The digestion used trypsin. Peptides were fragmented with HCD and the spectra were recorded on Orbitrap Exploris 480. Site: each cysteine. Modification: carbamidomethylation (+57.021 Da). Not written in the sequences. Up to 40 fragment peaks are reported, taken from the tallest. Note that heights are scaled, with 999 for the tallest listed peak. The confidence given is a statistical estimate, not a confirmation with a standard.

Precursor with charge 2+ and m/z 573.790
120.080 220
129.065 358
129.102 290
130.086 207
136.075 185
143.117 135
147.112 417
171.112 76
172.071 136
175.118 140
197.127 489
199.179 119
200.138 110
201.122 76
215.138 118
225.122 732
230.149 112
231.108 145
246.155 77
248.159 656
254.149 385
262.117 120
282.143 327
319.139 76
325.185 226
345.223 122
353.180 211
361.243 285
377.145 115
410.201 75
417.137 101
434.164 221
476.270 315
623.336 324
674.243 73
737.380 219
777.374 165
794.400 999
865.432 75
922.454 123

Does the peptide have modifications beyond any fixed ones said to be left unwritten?
Yes - cyclisation to pyroglutamate on the N-terminus.

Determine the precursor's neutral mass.
First m/z − 1.00728, then × 2: 1145.565 Da.

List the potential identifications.
- [Gln->pyro-Glu]-QLGAGNFDITK | 99%

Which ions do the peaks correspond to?
y1 +K = 147.112, y2 +T = 248.159, y3 +I = 361.243, y4 +D = 476.270, y5 +F = 623.336, y6 +N = 737.380, y7 +G = 794.400, y8 +A = 865.432, y9 +G = 922.454, b2 +[Gln->pyro-Glu]-QL = 225.122, b3 +G = 282.143, b4 +A = 353.180, b5 +G = 410.201, y1-18 = 129.102, y1-17 = 130.086, y2-18 = 230.149, y7-17 = 777.374, a2 = 197.127, a3 = 254.149, a4 = 325.185, internal GA = 129.065, internal LG-28 = 143.117, internal LG = 171.112, internal GN = 172.071, internal IT = 215.138, internal NF = 262.117, internal GNF = 319.139, internal NFD = 377.145, internal GNFD = 434.164, imm(F) = 120.080

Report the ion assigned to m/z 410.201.
m/z 410.201, ion b5, the first 5 residues (QLGAG), charge 1+.